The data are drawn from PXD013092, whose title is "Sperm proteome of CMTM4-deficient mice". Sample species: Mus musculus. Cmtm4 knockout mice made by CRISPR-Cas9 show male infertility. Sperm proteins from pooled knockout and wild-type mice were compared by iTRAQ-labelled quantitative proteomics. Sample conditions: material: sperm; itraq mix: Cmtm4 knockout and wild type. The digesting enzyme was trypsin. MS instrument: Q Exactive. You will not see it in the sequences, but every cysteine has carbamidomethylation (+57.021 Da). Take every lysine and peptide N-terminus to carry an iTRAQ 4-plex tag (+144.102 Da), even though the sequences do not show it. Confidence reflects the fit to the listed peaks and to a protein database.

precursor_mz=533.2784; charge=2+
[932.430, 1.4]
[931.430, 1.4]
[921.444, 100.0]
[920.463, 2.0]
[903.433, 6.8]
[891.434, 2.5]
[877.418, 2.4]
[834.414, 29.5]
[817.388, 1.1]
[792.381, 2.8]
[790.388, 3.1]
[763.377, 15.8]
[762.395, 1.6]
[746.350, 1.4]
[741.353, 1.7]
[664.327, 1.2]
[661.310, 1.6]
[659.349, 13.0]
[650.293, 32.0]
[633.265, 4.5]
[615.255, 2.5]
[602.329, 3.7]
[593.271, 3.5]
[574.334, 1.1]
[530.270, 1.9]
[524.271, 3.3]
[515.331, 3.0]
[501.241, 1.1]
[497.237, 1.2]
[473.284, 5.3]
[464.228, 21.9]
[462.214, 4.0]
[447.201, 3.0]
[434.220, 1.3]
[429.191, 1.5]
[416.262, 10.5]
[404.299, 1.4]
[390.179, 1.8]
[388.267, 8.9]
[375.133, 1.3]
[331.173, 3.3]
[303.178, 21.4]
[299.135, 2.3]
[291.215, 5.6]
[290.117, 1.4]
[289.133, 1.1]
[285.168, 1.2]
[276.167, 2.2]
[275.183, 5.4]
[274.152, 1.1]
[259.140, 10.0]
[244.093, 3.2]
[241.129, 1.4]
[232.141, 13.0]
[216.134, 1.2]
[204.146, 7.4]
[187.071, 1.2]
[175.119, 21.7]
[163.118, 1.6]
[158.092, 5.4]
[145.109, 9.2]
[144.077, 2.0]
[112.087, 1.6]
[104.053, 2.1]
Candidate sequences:
* SAIGEGMTR, 99%
Formula: C40[13C]3H76N13[15N]O15S; Monoisotopic mass: 1064.5406 Da; Backbone bonds with an ion: 8 of 8; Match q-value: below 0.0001; Measured neutral mass: 1064.542 Da; Stretches of unproven order: none
Peak identities:
y6	650.293
y8	834.414
y4	464.228
y1	175.119
b2	303.178
y7	763.377
b1	232.141
b6	659.349
b3	416.262
y2-NH3	259.140
cleaved tag	145.109
a3	388.267
a1	204.146
a2	275.183
y1-NH3	158.092
b4	473.284
y6-NH3	633.265
b5	602.329
y5	593.271
p-H2O++	524.271
int(GEG)	244.093
b7	790.388
y4-NH3	447.201
b8	891.434
y2	276.167
M immonium	104.053
y3-NH3	390.179
a7	762.395
R-NH3 immonium	112.087
y7-NH3	746.350
int(GMT)	290.117
int(GEGM)	375.133
int(GE)	187.071
b2-H2O	285.168
y8-NH3	817.388
a5	574.334